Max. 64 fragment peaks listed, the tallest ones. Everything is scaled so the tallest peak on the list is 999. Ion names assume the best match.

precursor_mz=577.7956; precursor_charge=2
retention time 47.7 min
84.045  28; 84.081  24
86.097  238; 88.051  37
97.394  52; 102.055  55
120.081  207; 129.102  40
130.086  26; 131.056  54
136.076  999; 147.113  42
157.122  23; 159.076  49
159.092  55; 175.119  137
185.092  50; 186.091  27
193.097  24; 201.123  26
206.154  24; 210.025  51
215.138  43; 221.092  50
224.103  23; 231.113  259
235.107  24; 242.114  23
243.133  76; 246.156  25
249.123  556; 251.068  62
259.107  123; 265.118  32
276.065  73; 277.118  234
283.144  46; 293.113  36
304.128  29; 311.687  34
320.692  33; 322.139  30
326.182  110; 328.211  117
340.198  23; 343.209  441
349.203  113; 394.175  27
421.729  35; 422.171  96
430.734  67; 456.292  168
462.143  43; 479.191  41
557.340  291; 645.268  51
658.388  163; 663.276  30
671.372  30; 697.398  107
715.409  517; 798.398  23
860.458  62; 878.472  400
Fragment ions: y1 (175.119), y2 (246.156), y3 (343.209), y4 (456.292), y5 (557.340), y6 (658.388), y7 (715.409), y8 (878.472), b2 (277.118), y3-NH3 (326.182), y6-H2O 2+ (320.692), y7-H2O (697.398), y7-H2O 2+ (349.203), y8-H2O (860.458), y8-H2O 2+ (430.734), b2-H2O (259.107), b3-H2O (422.171), b4-H2O (479.191), a1 (102.055), a2 (249.123), int(GT) (159.076), int(YG-CO) (193.097), int(TL) (215.138), int(YG) (221.092), int(YGT-H2O) (304.128), int(YGT) (322.139), Imm-E-H2O (84.045), Imm-L/I (86.097), Imm-F (120.081), Imm-Y (136.076)
Match: EFYGTTLPAR - 0.99
Modifications: none | Calculated mass: 1153.5768 Da | Share of listed intensity explained: 77% | Bonds covered: 8 of 9 | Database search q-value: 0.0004 | Stretches of unproven order: E1-F2

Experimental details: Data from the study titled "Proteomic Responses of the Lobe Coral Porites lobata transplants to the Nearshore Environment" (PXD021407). The sample derives from Porites lobata. Coral host S9 fraction in 6 M urea, centrifuged to remove zooxanthellae; reduced, alkylated, trypsin-digested; nanoLC C18 (5-35% acetonitrile, 90 min) on Q Exactive, top-20 DDA, triplicate injections, QC every 5th injection. Protease for the digest: trypsin. Instrument used: Q Exactive. Fragmentation used: HCD.